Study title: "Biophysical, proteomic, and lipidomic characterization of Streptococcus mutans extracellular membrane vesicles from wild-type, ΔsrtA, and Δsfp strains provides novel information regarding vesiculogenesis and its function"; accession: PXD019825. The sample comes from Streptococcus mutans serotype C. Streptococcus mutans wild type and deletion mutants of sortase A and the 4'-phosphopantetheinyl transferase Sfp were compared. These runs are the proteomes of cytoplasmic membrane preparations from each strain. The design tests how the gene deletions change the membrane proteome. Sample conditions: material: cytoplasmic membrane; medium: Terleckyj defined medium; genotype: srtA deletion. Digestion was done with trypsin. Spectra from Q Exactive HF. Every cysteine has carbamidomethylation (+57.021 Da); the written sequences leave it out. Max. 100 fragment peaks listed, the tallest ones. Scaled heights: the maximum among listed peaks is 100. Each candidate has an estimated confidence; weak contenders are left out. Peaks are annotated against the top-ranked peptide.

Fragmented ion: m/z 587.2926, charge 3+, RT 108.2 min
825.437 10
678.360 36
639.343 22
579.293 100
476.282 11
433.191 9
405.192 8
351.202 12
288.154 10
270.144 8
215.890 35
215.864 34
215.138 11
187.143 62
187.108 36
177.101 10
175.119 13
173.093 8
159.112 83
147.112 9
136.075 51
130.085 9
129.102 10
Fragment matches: y1-H2O (129.10) | y1-NH3 (130.09) | y1 (147.11) | a2 (159.11) | b2 (187.11) | TI-CO internal (187.14) | TI internal (215.14) | b3-H2O (270.14) | b3 (288.15) | y3 (351.20) | PMGF internal (433.19) | y5 (579.29) | y6 (678.36) | y7 (825.44)
Shortlist: {"SVTIGFDNTFVPMGFK": "probable, 90%"}
PTMs: none
Formula: C82H122N18O23S
Calculated mass: 1758.8651 Da
Backbone bonds with an ion: 7 of 15
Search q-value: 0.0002
Observed mass: 1758.856 Da
Stretches of unproven order: S1-V2, I4-T9, P12-M13, G14-F15